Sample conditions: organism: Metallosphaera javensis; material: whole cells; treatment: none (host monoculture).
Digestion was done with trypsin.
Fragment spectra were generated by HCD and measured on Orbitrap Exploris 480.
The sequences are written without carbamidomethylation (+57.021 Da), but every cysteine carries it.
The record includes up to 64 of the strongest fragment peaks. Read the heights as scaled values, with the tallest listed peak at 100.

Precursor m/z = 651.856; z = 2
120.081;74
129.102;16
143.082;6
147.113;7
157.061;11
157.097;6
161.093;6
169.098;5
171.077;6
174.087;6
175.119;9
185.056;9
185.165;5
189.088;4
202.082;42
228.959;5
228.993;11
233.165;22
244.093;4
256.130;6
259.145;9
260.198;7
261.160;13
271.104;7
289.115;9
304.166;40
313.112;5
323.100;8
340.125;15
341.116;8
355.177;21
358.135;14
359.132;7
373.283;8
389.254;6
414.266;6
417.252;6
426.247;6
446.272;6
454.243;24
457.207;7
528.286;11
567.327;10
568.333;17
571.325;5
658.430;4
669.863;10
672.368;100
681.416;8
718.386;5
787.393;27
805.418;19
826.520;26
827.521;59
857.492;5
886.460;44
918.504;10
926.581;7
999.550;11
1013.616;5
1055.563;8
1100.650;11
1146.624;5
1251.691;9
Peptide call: GVFIVDPQ(+0.98)GTIR
Conf.: 98%
PTMs: deamidation on Q8
Molecular formula: C59H95N15O18
Calculated mass: 1301.6980 Da
Intensity explained: 39%
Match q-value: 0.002
Measured neutral mass: 1301.697 Da
Fragment assignments: 175.12 (y(1)) | 389.25 (y(3)) | 446.27 (y(4)) | 672.37 (y(6)) | 787.39 (y(7)) | 886.46 (y(8)) | 999.55 (y(9)) | 1146.62 (y(10)) | 157.10 (b(2)) | 304.17 (b(3)) | 417.25 (b(4)) | 129.10 (a(2)) | 120.08 (immonium F)